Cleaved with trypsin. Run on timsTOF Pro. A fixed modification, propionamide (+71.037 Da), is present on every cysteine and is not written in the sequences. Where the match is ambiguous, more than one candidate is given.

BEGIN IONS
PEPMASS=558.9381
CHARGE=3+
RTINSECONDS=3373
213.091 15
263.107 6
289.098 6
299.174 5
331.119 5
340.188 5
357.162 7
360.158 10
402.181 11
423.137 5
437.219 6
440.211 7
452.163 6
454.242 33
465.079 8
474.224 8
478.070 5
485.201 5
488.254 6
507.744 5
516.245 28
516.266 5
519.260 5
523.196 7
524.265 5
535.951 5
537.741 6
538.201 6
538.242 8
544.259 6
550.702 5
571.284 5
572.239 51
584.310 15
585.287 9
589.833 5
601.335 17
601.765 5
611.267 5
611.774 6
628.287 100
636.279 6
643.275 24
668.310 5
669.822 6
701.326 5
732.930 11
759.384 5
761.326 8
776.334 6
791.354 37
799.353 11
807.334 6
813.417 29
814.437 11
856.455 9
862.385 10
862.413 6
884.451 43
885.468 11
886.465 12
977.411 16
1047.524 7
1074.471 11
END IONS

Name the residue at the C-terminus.
Histidine (H).

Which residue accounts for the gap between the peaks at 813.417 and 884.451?
A residue mass of 71.037, that of alanine (A), matches the observed gap of 71.034.

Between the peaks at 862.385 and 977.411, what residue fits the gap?
Subtraction gives 115.026, which matches the residue mass of aspartate (D) (115.027).

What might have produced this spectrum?
LKPDFPDAYCNLAH
Conf.: almost certain

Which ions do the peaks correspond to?
289.098: int CN; 299.174: int NLA; 360.158: int PDF; 402.181: int CNL; 437.219: y4-17; 452.163: int YCN; 454.242: y4; 488.254: int KPDF; 523.196: int AYCN; 524.265: b9^2; 537.741: y9^2; 538.242: y9^2 13C; 572.239: int PDFPD; 584.310: b5-17; 601.335: b5; 611.267: y10^2; 628.287: y5; 643.275: int PDFPDA; 668.310: b11^2; 791.354: y6; 813.417: b7; 856.455: a8; 862.385: y7; 884.451: b8; 977.411: y8; 1047.524: b9; 1074.471: y9

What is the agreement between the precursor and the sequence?
By calculation the m/z is 558.9363, which means an error of +3.2 ppm.

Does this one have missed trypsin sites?
Zero missed sites.

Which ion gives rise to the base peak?
m/z 628.287 is assigned as y5, that is, the last 5 residues (CNLAH), charge 1+.